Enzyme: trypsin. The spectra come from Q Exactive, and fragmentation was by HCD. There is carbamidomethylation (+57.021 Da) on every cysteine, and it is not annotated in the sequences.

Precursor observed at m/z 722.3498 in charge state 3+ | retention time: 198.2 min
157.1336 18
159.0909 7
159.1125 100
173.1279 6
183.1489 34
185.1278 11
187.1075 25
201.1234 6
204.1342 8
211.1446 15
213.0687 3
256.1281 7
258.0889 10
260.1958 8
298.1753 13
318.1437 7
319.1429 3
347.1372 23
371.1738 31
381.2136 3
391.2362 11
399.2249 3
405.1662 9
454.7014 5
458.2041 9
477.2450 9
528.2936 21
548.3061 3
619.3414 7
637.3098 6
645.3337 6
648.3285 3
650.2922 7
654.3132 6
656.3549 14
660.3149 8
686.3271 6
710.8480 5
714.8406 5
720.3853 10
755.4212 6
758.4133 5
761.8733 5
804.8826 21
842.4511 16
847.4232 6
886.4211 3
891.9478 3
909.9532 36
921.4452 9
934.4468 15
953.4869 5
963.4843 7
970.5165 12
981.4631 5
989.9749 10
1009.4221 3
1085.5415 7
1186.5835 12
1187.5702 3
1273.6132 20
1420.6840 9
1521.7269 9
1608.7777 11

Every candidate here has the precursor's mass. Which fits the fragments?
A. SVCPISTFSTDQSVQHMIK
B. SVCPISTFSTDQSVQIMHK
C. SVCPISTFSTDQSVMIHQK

It is A, SVCPISTFSTDQSVQHMIK.

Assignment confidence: 99%
Annotated peaks: a2 159.1125, internal IS-CO 173.1279, internal PI-CO 183.1489, b2 187.1075, internal IS 201.1234, internal PI 211.1446, internal CP 258.0889, y2 260.1958, internal PIS 298.1753, a3 319.1429, b3 347.1372, internal CPI 371.1738, y3 391.2362, internal PIST 399.2249, internal CPIS 458.2041, y8-NH3++ 477.2450, y4 528.2936, y11++ 637.3098, y5 656.3549, y17+++ 660.3149, y12++ 710.8480, y6 755.4212, y14++ 804.8826, y7 842.4511, y16++ 909.9532, y8-NH3 953.4869, y8 970.5165, y17-NH3++ 981.4631, y17++ 989.9749, y9 1085.5415, y10 1186.5835, y11 1273.6132, y12 1420.6840, y13 1521.7269, y14 1608.7777